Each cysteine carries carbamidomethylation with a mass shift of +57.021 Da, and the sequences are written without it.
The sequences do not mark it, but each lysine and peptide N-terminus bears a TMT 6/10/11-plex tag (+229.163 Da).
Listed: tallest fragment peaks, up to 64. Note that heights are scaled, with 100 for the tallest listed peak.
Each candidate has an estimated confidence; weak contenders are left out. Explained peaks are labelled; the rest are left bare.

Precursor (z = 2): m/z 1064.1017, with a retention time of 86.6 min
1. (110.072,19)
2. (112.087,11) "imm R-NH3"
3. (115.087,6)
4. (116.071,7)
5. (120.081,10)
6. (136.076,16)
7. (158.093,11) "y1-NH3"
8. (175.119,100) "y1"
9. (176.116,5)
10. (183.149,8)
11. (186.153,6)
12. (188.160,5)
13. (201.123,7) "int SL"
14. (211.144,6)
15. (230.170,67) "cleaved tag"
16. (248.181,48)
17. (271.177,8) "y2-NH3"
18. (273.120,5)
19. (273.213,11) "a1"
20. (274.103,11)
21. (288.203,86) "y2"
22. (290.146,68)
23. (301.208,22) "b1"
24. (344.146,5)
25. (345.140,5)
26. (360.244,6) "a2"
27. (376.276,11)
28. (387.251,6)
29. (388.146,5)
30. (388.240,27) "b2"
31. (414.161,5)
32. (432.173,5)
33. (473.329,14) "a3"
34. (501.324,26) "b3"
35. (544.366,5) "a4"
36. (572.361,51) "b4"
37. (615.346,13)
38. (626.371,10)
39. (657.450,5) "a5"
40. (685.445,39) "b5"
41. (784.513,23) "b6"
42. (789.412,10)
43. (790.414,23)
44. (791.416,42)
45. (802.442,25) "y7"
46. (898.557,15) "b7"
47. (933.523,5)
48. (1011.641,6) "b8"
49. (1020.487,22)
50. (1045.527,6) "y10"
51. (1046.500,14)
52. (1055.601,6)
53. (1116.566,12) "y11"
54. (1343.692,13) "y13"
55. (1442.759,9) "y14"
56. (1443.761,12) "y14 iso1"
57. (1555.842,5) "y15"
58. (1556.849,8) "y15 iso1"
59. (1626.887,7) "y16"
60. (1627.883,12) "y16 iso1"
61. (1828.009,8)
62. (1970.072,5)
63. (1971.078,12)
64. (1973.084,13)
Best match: ASLALVNLAGADLSQADLR
Posterior probability: 0.99
Formula: C89[13C]4H160N25[15N]O30
Monoisotopic mass: 2126.1898 Da
Error: -0.5 ppm
Matched intensity: 59%
Cleavages seen: 12 of 18
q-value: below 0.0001
Taxon: Synechococcus elongatus
Observed mass: 2126.189 Da
Residues the ladder does not order: G10-D12, L13-D17

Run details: The material is from Synechococcus elongatus PCC 7942 = FACHB-805. Sample conditions: strain: PCC 7942; method: TMT labelling, nanoLC-MS/MS Q Exactive HF-X, HCD DDA; mixed conditions: uninduced, 2 h induced, 4 h induced degron system (3 replicates each). Protein cleavage by trypsin.